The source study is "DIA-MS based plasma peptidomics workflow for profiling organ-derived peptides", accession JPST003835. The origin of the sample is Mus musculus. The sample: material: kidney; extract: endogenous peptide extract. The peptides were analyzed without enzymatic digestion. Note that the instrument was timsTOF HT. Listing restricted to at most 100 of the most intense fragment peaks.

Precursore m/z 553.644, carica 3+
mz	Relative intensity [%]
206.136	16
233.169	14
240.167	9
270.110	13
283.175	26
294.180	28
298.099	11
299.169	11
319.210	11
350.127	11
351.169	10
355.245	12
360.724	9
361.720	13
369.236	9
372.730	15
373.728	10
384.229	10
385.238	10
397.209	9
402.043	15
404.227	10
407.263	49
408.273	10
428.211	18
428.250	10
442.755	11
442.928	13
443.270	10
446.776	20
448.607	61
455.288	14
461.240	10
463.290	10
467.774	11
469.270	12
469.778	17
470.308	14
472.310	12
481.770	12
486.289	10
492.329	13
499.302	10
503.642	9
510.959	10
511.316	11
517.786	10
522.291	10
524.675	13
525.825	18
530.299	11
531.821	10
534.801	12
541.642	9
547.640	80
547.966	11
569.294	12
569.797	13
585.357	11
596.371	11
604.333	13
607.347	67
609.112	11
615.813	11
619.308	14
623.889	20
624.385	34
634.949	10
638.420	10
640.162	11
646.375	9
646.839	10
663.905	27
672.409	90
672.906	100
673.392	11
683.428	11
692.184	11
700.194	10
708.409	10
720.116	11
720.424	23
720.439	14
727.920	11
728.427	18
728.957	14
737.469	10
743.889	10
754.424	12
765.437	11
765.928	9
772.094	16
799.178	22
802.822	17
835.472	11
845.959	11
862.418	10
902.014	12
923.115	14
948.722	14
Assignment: EGEPGKKVNLAELFK [0.95]
Modifications: none | Chemical formula: C75H123N19O23 | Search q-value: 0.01 | Taxon: Mus musculus
Identified fragments: 672.91 (y12²⁺ M+1) | 672.41 (y12²⁺) | 547.64 (precursor-H2O³⁺) | 607.35 (y5) | 448.61 (y12³⁺) | 407.26 (y3) | 624.39 (int. PGKKVN) | 294.18 (y2) | 663.91 (y12-NH3²⁺) | 283.18 (int. PGK) | 720.42 (y6) | 623.89 (y11²⁺) | 728.43 (y13-NH3²⁺) | 470.31 (int. KKVN) | 765.44 (y14²⁺) | 547.97 (precursor-NH3³⁺) | 727.92 (y13-H2O²⁺) | 298.10 (b3-H2O) | 461.24 (b9-H2O²⁺) | 404.23 (b8-H2O²⁺) | 517.79 (b10-H2O²⁺) | 360.72 (y6²⁺)